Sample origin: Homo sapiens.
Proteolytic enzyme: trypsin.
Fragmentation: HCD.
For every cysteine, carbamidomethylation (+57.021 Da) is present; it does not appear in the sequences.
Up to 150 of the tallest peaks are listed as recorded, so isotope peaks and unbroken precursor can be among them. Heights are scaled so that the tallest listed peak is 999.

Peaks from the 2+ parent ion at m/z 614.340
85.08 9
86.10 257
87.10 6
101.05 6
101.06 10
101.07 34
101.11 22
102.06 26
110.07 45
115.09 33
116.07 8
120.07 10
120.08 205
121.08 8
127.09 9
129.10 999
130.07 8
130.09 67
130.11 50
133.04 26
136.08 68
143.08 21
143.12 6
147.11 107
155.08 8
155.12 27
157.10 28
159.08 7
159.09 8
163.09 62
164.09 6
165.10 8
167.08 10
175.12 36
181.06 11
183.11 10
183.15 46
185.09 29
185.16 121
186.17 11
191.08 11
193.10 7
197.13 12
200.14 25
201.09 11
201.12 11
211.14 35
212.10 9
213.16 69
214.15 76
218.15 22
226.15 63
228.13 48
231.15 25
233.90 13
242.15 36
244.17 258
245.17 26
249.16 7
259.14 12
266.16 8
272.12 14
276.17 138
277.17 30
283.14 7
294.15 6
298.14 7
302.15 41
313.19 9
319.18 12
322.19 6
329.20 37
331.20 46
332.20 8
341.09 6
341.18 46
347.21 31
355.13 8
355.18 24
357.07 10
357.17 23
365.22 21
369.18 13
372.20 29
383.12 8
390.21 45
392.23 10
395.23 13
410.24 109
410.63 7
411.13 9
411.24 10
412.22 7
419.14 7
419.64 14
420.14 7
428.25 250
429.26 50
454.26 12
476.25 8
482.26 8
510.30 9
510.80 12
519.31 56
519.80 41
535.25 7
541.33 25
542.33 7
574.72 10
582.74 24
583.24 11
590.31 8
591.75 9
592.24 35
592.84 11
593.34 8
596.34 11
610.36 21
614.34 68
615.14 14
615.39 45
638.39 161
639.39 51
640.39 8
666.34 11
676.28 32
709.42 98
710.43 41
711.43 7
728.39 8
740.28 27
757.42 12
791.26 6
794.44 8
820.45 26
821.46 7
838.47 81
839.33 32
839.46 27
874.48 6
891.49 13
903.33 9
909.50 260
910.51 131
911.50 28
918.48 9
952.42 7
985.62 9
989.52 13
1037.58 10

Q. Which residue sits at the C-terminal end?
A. Lysine, K.

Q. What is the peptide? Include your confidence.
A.
1. [Carbamyl]-FKAEAPLPSPK, 99%

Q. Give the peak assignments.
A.
129.10 → y1-H2O+
909.50 → y9+
244.17 → y2+
86.10 → Imm-L/I
428.25 → y4+
120.08 → Imm-F
638.39 → y6+
910.51 → y9+ M+1
410.24 → y4-H2O+
147.11 → y1+
709.42 → y7+
838.47 → y8+
614.34 → precursor++
130.09 → y1-NH3+
226.15 → y2-H2O+
163.09 → a1+
639.39 → y6+ M+1
130.11 → y1-H2O+ M+1
429.26 → y4+ M+1
331.20 → y3+
183.15 → internal PL-CO
390.21 → b3+
302.15 → b2-NH3+
710.43 → y7+ M+1
211.14 → internal PL
185.09 → internal PS
372.20 → b3-H2O+
911.50 → y9+ M+2
157.10 → internal PS-CO
245.17 → y2+ M+1
102.06 → Imm-E
820.45 → y8-H2O+
200.14 → internal KA
541.33 → y5+
101.11 → Imm-K
272.12 → internal AEA
395.23 → internal PLPS
369.18 → internal AEAP
891.49 → y9-H2O+
319.18 → b2+
191.08 → b1+
201.09 → internal AE
167.08 → internal PS-H2O
411.24 → y4-H2O+ M+1
510.30 → y10-H2O++
313.19 → y3-H2O+
332.20 → y3+ M+1
121.08 → Imm-F M+1
711.43 → y7+ M+2
298.14 → internal EAP
87.10 → Imm-L/I M+1
164.09 → a1+ M+1

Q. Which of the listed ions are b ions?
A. b1, b2 and b3.

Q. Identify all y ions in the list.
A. y1, y2, y3, y4, y5, y6, y7, y8 and y9.

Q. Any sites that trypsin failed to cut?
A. The count is 1, after K2.